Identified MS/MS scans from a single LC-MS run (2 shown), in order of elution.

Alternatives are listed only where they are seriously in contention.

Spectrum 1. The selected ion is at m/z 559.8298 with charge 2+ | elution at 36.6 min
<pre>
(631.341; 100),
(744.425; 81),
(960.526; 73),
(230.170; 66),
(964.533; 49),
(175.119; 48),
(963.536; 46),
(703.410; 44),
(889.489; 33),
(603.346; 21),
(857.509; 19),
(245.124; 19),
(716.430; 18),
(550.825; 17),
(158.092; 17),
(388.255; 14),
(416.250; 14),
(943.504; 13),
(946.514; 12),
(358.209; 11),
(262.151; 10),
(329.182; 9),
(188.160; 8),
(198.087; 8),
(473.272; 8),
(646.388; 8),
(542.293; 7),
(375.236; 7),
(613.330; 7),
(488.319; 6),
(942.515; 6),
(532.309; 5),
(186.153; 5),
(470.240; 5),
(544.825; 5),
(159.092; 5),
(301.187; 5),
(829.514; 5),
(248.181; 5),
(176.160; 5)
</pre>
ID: [+229.1629]-WGSALLSR
Certainty: 90%
Competing matches: n/a
Theoretical neutral mass: 1117.6447 Da
Precursor error: +0.3 ppm
Explained intensity: 67%
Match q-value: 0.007
Observed mass: 1117.645 Da
Peak assignments: y1-NH3 at 158.092; W immonium at 159.092; y1 at 175.119; cleaved tag at 230.170; y2-NH3 at 245.124; y2 at 262.151; int(GSAL) at 329.182; y3-NH3 at 358.209; y3 at 375.236; a1 at 388.255; b1 at 416.250; b2 at 473.272; y4 at 488.319; a3 at 532.309; b3-H2O at 542.293; precursor-H2O^2+ at 550.825; a4 at 603.346; b4-H2O at 613.330; b4 at 631.341; y6 at 646.388; y7 at 703.410; a5 at 716.430; b5 at 744.425; a6 at 829.514; b6 at 857.509

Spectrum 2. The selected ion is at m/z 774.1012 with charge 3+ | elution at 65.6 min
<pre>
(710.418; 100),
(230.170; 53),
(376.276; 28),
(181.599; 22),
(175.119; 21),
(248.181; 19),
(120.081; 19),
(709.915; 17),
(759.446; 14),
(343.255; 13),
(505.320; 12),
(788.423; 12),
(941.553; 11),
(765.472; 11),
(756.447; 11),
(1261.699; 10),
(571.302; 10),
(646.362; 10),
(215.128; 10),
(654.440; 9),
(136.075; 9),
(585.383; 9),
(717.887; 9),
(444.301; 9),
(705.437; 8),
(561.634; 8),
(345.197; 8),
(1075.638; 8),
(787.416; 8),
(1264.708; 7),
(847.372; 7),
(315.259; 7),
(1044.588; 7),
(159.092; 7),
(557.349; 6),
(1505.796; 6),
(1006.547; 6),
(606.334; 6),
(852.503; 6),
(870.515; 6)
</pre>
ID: [+229.1629]-ITPLESALM[+15.9949]IWDSIEK[+229.1629]
Certainty: 98%
Competing matches: n/a
Theoretical neutral mass: 2319.2802 Da
Precursor error: +0.7 ppm
Explained intensity: 33%
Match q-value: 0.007
Taxon: Rattus norvegicus
Observed mass: 2319.282 Da
Peak assignments: W immonium at 159.092; cleaved tag at 230.170; a1 at 315.259; b1 at 343.255; y1 at 376.276; b2 at 444.301; y2 at 505.320; b4 at 654.440; y4 at 705.437; b5-H2O at 765.472; b6-H2O at 852.503; b6 at 870.515; b7 at 941.553; y6 at 1006.547

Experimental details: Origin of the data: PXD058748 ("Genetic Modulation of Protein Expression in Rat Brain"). Species: Rattus norvegicus. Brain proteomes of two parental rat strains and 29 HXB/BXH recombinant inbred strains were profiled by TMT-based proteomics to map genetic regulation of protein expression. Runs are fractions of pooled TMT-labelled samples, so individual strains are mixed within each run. Experimental condition: material: whole brain. The peptides come from proteins digested with trypsin. Instrument = Orbitrap Fusion; fragmentation = HCD.